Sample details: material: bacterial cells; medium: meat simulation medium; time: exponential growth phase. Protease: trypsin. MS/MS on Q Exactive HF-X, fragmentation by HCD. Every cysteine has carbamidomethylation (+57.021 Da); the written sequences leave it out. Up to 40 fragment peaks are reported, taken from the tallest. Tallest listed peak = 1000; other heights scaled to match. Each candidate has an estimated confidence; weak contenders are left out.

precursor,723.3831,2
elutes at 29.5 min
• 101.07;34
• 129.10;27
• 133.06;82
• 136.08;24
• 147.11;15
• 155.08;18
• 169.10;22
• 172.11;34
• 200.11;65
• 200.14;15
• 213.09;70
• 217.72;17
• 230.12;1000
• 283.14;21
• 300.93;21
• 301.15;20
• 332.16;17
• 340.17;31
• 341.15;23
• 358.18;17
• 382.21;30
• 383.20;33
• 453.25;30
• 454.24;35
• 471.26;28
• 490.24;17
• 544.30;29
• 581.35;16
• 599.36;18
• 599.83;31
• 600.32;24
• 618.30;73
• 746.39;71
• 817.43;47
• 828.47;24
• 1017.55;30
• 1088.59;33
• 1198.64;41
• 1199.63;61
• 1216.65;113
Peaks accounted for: a1 = 101.07, y1 = 133.06, imm. Y = 136.08, int PA = 169.10, a2 = 172.11, b2 = 200.11, int AK = 200.14, y2-NH3 = 213.09, y2 = 230.12, b3-H2O = 283.14, b3 = 301.15, int PAY = 332.16, y3-H2O = 340.17, y3-NH3 = 341.15, y3 = 358.18, b4-H2O = 382.21, b4-NH3 = 383.20, b5-H2O = 453.25, b5-NH3 = 454.24, b5 = 471.26, int PAYSA = 490.24, b6-H2O = 581.35, b6 = 599.36, b12-H2O++ = 599.83, b12-NH3++ = 600.32, int PAYSAQ = 618.30, b10 = 1017.55, b11 = 1088.59, b12-H2O = 1198.64, b12-NH3 = 1199.63, b12 = 1216.65
Best hit: QATVAKPAYSAQPN (99%)
Modified residues: none
Formula: C63H100N18O21
Error: +14.2 ppm
Intensity explained: 89%
Order not fixed by the main ion series: Q1-A2, V4-A5, P7-S10